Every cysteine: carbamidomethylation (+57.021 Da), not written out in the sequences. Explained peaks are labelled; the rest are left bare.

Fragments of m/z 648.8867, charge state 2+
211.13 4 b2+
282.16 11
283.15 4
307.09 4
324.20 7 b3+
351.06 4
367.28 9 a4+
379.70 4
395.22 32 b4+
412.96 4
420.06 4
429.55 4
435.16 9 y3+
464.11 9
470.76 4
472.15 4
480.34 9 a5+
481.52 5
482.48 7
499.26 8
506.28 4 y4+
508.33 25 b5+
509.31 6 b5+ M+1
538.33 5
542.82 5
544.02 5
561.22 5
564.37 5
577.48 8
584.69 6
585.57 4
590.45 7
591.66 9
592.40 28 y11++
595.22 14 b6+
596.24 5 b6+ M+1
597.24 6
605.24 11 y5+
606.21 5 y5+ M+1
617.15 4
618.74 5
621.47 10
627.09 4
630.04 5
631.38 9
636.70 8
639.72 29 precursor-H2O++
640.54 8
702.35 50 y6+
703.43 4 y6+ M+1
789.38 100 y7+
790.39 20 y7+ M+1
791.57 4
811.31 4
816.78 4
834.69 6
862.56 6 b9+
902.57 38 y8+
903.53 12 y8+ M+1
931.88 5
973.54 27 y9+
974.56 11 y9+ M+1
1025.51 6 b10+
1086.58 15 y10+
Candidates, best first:
1. LPLAISPVAYPR (99%)
Formula: C62H101N15O15; Calculated monoisotopic mass: 1295.7602 Da; Precursor error: -1.0 ppm; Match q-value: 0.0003; Measured neutral mass: 1295.759 Da; Order not shown by the fragments: P11-R12

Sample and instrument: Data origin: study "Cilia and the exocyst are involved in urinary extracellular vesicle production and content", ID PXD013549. Sampled organism(s): Canis lupus familiaris. Digestion protease: trypsin. Note that the instrument was LTQ Orbitrap Elite. MS2 resolution: low (0.5 m/z tolerance).